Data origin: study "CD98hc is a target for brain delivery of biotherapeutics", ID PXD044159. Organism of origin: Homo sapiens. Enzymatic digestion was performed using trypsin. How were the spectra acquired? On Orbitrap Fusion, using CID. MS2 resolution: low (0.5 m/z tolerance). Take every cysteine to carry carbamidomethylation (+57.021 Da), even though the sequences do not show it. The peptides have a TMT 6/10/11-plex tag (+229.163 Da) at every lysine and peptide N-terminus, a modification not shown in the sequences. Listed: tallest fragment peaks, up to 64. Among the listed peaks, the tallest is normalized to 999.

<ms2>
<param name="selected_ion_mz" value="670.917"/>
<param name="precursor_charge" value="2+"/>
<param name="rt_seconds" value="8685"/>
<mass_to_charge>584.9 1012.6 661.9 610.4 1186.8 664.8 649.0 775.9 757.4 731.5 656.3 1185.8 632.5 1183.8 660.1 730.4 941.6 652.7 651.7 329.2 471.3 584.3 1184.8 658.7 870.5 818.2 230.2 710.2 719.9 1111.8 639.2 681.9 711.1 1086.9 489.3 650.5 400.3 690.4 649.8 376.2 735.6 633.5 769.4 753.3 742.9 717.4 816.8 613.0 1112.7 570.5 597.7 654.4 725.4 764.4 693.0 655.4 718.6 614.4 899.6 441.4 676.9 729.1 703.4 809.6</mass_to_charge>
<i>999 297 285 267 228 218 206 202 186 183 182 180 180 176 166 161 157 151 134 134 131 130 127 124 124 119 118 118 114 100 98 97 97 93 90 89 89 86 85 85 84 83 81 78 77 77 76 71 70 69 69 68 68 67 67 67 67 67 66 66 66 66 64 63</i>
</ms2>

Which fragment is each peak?
584.9 [b9^2], 1012.6 [b8 or y10], 661.9 [prec-H2O^2], 610.4 [y6], 757.4 [y7], 731.5 [b5], 941.6 [y9], 329.2 [y3 or b1], 471.3 [b3], 584.3 [b4], 870.5 [y8], 400.3 [b2], 899.6 [b7]

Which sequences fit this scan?
  VAALFPALRPG, 0.99